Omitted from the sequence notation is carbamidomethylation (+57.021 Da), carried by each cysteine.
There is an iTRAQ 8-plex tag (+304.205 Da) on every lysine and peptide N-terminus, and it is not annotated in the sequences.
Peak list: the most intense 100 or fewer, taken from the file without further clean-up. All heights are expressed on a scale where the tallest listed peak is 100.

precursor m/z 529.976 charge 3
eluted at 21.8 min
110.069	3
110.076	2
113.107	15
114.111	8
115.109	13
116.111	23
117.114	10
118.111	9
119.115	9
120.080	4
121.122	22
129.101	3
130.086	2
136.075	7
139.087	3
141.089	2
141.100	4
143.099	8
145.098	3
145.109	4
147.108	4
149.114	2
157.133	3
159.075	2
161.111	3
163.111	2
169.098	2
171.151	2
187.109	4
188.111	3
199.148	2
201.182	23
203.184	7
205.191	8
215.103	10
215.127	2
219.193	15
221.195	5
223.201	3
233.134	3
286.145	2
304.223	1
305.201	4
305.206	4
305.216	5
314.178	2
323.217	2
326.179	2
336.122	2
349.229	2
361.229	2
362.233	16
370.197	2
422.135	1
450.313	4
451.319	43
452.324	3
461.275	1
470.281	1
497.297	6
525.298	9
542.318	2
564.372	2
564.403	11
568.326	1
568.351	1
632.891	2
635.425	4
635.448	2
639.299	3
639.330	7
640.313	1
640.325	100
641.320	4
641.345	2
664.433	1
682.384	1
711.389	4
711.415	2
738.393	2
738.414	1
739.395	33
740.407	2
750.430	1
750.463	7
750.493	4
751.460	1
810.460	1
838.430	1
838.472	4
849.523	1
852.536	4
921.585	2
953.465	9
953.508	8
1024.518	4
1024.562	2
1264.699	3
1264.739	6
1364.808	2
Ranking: {"GYDVVDAIK": "99%"}
PTMs: only the fixed ones
Elemental formula: C58[13C]14H118N16[15N]2O21
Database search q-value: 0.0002
Neutral mass: 1586.906 Da
Identified fragments:
ion	m/z
tag reporter	113.11
tag reporter	114.11
tag reporter	115.11
tag reporter	116.11
tag reporter	117.11
tag reporter	118.11
tag reporter	119.12
tag reporter	121.12
imm. Y	136.08
int DV-CO	187.11
int DV	215.10
b1	362.23
y1	451.32
y1 M+1	452.32
a2	497.30
b2	525.30
y2	564.40
y3	635.45
b3	640.33
b4	739.40
y4	750.46
y4 M+1	751.46
b5	838.47
y5	849.52
b7	1024.52

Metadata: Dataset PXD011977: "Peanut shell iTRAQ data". The sample comes from Arachis hypogaea. Experimental condition: run type: fraction series; material: shell; extract: high-pH reversed-phase peptide fraction; itraq channels: mixed treatment conditions. Protease for the digest: trypsin. Mass spectrometer used: TripleTOF 5600.